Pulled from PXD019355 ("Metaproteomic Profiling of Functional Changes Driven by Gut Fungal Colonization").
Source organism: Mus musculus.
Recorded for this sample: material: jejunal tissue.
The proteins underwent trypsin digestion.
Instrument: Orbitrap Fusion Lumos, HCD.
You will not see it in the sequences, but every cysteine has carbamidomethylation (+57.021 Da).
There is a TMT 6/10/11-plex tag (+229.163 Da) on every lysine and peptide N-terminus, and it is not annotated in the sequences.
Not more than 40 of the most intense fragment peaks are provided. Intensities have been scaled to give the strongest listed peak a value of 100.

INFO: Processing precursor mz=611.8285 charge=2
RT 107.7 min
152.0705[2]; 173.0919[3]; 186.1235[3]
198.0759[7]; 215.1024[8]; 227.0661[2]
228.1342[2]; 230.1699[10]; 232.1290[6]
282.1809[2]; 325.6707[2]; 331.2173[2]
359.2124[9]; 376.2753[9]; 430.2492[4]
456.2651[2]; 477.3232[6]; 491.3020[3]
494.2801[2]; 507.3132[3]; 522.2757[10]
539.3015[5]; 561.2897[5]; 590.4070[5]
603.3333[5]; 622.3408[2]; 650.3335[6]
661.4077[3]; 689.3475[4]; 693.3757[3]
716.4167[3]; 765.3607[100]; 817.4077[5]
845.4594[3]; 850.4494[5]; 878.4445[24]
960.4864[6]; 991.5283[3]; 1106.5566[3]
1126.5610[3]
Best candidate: EYQDLLNV
Assignment confidence: 99%
PTMs: only the fixed ones | Formula: C52[13C]4H88N11[15N]O18 | Calculated mass: 1221.6444 Da | Error: -1.6 ppm | Explained intensity: 65% | Backbone bonds with an ion: 6 of 7 | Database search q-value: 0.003 | Precursor neutral mass: 1221.642 Da | Cleavage: one end was not made by the enzyme
Explained peaks: b4 765.3607, b5 878.4445, intact tag 230.1699, b2 522.2757, b1 359.2124, y2-NH3 215.1024, b3 650.3335, y2 232.1290, a5 850.4494, b6 991.5283, internal-LN 228.1342, a3 622.3408, a2 494.2801, a1 331.2173